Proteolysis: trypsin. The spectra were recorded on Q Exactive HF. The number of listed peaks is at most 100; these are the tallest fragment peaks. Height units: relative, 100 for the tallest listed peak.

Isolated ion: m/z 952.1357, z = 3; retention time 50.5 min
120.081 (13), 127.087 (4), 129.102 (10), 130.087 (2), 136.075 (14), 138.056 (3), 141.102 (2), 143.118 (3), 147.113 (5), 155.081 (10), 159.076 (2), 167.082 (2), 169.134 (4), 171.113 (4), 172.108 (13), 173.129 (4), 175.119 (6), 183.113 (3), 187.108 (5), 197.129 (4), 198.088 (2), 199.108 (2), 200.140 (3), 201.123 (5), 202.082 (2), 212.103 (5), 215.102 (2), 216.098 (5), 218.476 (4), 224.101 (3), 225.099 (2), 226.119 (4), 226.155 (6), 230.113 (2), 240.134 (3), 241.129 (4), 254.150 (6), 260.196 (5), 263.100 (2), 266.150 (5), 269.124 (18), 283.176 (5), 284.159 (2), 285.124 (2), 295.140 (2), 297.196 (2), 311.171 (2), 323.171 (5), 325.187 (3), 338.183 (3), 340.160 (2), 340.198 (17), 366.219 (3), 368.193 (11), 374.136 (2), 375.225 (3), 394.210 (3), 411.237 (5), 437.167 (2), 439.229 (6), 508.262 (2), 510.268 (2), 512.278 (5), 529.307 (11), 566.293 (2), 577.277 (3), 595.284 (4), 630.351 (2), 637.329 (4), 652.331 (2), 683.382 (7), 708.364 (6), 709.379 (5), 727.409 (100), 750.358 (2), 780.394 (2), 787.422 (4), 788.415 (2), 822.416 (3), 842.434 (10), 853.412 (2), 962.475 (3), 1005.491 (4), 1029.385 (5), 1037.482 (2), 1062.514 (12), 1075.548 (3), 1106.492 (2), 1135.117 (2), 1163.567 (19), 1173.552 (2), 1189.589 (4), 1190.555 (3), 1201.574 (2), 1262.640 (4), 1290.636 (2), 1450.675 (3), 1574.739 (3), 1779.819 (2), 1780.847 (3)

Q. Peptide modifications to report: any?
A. No, none.

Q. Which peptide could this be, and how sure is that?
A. GGPGVAADLSHINTNSTVTGYDPTPSGLR
Certainty: firm

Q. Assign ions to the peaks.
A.
127.087	GP-CO internal
136.075	Imm-Y
143.118	VA-CO internal
155.081	GP internal
159.076	TG internal
171.113	VA internal
173.129	LS-CO internal
175.119	y1
183.113	LS-H2O internal
198.088	NT-H2O internal
199.108	PT internal
201.123	LS internal
202.082	NS internal
212.103	b3
216.098	NT internal
225.099	SH internal
241.129	a4
254.150	PGV internal
269.124	b4
311.171	GPGV internal
325.187	PGVA internal
338.183	LSH internal
340.198	a5
368.193	b5
411.237	a6
437.167	TGYD internal
439.229	b6
510.268	b7
512.278	y5-NH3
529.307	y5
630.351	y6
727.409	y7
842.434	y8
962.475	b11
1005.491	y9
1062.514	y10
1075.548	b12
1163.567	y11
1189.589	b13
1262.640	y12
1290.636	b14
1574.739	b17-H2O
1779.819	y17

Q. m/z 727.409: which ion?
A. m/z 727.409 is identified as y7, representing the last 7 residues (PTPSGLR), charge 1+.

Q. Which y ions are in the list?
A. y1, y5, y6, y7, y8, y9, y10, y11, y12 and y17.

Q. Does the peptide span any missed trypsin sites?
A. No.

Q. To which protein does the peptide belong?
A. Malate dehydrogenase (CNMCM8927_004956, A0AAN5YW81, Aspergillus lentulus), residues 59 to 87 (other genes whose proteins hold it: 2).